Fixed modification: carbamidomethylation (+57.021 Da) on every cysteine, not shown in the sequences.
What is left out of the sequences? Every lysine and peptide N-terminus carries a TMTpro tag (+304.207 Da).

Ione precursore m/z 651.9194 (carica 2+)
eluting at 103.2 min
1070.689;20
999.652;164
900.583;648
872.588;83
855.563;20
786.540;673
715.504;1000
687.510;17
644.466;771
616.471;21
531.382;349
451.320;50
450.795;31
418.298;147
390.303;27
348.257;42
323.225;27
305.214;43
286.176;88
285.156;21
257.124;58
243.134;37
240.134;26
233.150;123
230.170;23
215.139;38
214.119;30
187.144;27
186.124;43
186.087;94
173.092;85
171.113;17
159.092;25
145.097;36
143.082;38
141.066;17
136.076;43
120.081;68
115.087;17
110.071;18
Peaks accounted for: y2 +TL = 233.150, b1 +L = 418.298, b2 +L = 531.382, b3 +L = 644.466, b4 +A = 715.504, b5 +A = 786.540, b6 +N = 900.583, b7 +V = 999.652, b8 +A = 1070.689, y2-18 = 215.139, y3-18 = 286.176, a1 = 390.303, a3 = 616.471, a4 = 687.510, a6 = 872.588, int AA-28 = 115.087, int AA = 143.082, int AT-28 = 145.097, int VA = 171.113, int AT = 173.092, int AN = 186.087, int NV-28 = 186.124, int NV = 214.119, int AAN = 257.124, int ANV = 285.156, intact tag = 305.214
Candidates, best first:
1. LLLAANVATL: confident, 99%
Chemical formula: C54[13C]7H108N12[15N]2O16
Share of listed intensity explained: 91%
Backbone bonds with an ion: 8 of 9
Protein match: Neurochondrin (Ncdn, O35095)
Location: 563-572
Species: Rattus norvegicus

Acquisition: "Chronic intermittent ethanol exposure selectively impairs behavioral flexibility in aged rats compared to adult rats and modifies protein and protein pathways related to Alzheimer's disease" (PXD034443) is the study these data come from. The sample is from Rattus norvegicus. Recorded for this sample: material: hippocampus; time: aged (70 weeks old at start); tmt mix: ethanol gavage and water gavage rats; fraction: 22. Protease used: trypsin. The mass spectrometer used for acquisition was Q Exactive HF.